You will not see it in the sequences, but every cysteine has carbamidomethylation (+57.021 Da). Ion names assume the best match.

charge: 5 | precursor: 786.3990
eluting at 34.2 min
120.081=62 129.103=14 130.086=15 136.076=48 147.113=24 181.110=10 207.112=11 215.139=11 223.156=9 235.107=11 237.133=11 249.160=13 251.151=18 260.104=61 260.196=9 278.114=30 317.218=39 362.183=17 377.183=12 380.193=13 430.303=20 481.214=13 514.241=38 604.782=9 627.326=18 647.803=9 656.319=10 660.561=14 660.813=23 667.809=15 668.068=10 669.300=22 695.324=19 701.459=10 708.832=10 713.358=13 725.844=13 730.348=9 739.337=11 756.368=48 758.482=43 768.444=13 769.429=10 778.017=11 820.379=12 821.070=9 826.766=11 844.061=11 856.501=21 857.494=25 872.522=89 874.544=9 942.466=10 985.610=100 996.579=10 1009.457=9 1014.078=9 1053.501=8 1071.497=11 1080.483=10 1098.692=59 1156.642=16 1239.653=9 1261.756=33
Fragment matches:
120.081 → imm F
129.103 → y1-H2O
130.086 → y1-NH3
136.076 → imm Y
147.113 → y1
215.139 → internal TL
223.156 → internal HL-CO
237.133 → internal VH
251.151 → internal HL
260.104 → b2-H2O
260.196 → y2
278.114 → b2
317.218 → y3
362.183 → internal HLE-H2O
377.183 → b3
380.193 → internal HLE
430.303 → y4
514.241 → b4
604.782 → b10++
627.326 → b5
669.300 → b11++
695.324 → internal PMSHEL
701.459 → y7
725.844 → b12++
756.368 → b6
758.482 → y8
820.379 → b21+++
826.766 → y23+++
844.061 → b22+++
872.522 → y9
985.610 → y10
1014.078 → y19++
1071.497 → b9
1098.692 → y11
1239.653 → y23++
1261.756 → y12
ID: [Carbamyl]-SFVHLEPMSHELPCGHTQTVQAHYILNGGTLLGLK
Reliability: 0.85
Modified residues: carbamylation on the N-terminus
Formula: C174H271N49O51S2
Theoretical neutral mass: 3926.9560 Da
Matched intensity: 74%
Bond coverage: 22 of 34
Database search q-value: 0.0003
Residues the ladder does not order: S1-F2, P7-S9, P13-H16, T17-Q21, G29-L31

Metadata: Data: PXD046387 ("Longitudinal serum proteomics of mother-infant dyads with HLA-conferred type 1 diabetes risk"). Sample organism: Homo sapiens. Recorded for this sample: material: serum; clinical group: HLA-conferred type 1 diabetes risk. The proteins had been digested by trypsin. Fragmentation by HCD; spectra measured on Q Exactive HF.